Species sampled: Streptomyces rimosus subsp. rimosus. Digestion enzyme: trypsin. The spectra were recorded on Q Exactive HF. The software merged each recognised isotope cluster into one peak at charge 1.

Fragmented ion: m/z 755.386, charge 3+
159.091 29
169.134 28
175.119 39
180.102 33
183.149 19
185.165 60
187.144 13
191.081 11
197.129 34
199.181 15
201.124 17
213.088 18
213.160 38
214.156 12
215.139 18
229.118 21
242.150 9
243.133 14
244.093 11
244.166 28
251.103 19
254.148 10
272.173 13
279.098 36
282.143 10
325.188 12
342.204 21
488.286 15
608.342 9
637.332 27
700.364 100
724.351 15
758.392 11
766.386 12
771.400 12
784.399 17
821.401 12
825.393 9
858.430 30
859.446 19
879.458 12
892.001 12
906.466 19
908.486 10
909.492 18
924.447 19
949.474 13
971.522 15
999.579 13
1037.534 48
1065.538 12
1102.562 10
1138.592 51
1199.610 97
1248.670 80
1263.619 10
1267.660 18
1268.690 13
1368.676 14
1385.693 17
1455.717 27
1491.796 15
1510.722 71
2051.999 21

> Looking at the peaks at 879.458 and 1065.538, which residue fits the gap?
The gap amounts to 186.080; the matching residue is tryptophan (W) at residue mass 186.079.

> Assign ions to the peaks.
y6 700.364; y11 1199.610; a2 185.165; y1 175.119; b2 213.160; y8 858.430; immonium W 159.091; y18 2051.999; b3 342.204; y12 1385.693; y9 971.522; y4 488.286; y12-NH3 1368.676; b9 1065.538; y7 771.400; b8 879.458; y10 1102.562

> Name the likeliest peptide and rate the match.
LVELETGHWPMLSAPDELAR (99%)

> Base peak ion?
That peak, m/z 700.364, is y6: the last 6 residues (PDELAR), charge 1+.

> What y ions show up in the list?
y1, y4, y6, y7, y8, y9, y10, y11, y12 and y18.

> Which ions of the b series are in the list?
b2, b3, b8 and b9.

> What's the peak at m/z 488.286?
Peak at m/z 488.286, assigned y4: the last 4 residues (ELAR), charge 1+.